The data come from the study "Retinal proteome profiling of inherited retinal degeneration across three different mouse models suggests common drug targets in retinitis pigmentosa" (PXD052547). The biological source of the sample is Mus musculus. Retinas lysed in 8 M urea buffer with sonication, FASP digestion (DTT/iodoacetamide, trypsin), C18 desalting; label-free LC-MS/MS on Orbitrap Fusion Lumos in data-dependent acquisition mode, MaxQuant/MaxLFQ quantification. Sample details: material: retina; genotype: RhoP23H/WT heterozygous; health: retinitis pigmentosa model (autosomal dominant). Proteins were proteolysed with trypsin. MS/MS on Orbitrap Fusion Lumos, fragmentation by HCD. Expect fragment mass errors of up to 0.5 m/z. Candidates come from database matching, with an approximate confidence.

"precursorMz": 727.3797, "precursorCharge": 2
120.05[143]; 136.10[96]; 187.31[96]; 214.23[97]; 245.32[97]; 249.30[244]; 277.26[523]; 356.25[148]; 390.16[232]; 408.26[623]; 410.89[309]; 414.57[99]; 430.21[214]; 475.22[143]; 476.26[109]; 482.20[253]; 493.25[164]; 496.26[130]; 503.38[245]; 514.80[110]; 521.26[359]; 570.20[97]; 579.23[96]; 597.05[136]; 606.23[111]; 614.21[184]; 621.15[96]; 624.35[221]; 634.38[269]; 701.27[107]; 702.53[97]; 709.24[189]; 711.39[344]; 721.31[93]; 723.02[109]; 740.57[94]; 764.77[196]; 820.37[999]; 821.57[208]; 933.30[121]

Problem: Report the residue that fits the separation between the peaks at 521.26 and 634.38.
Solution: With a residue mass of 113.08, leucine or isoleucine (L/I) matches the gap of 113.12.

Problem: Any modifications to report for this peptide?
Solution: No, none to report.

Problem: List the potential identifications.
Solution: EFMILPVGASSFR
Reliability: 99%

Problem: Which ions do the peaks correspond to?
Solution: 120.05: immonium F | 249.30: a2 | 277.26: b2 | 390.16: b3-H2O | 408.26: b3 | 410.89: y8²⁺ | 493.25: a4 | 496.26: y4 | 503.38: b4-H2O | 521.26: b4 | 606.23: a5 or y6-H2O | 624.35: y6 | 634.38: b5 | 820.37: y8 | 821.57: y8 isotope | 933.30: y9

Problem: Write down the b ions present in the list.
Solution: b2, b3, b4 and b5.

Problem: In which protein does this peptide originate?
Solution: Alpha-enolase (Eno1, P17182), residues 167 to 179; it is shared, with other genes numbering 1.